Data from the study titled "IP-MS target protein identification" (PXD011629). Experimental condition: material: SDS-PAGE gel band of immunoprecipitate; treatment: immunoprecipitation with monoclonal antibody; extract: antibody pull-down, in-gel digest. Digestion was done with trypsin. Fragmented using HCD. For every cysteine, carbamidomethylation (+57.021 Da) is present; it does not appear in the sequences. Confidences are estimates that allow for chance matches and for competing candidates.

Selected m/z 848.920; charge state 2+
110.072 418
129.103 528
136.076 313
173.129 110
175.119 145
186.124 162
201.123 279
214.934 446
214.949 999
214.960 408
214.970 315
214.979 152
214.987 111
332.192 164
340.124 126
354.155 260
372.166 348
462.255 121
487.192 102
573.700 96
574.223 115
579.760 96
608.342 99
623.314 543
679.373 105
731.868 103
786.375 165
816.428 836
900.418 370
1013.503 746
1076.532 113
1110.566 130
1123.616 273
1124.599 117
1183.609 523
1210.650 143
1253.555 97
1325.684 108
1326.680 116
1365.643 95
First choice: AYHN(+0.98)SPAYLAYINAK
Chance of being right: 99%
Lower-ranked matches: -
Monoisotopic mass: 1695.8257 Da
Share of listed intensity explained: 35%
Bonds covered: 7 of 14
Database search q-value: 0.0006
Protein: SWI/SNF-related matrix-associated actin-dependent regulator of chromatin subfamily E member 1 (SMARCE1, Q969G3)
Residues: 132-146
Neutral mass: 1695.825 Da
Residues the ladder does not order: A1-Y2, P6-L9, Y11-I12, N13-K15
Fragment ions:
110.072 418 imm. H
129.103 528 y_1-H2O
136.076 313 imm. Y
173.129 110 ?
175.119 145 ?
186.124 162 ?
201.123 279 y_2-NH3
214.934 446 ?
214.949 999 ?
214.960 408 ?
214.970 315 ?
214.979 152 ?
214.987 111 ?
332.192 164 y_3
340.124 126 int(HN(+0.98)S)
354.155 260 b_3-H2O
372.166 348 b_3
462.255 121 ?
487.192 102 b_4
573.700 96 ?
574.223 115 b_5
579.760 96 ?
608.342 99 y_5
623.314 543 ?
679.373 105 y_6
731.868 103 y_13(2+)
786.375 165 ?
816.428 836 ?
900.418 370 ?
1013.503 746 ?
1076.532 113 ?
1110.566 130 ?
1123.616 273 y_10
1124.599 117 ?
1183.609 523 ?
1210.650 143 y_11
1253.555 97 ?
1325.684 108 y_12
1326.680 116 y_12+i
1365.643 95 b_12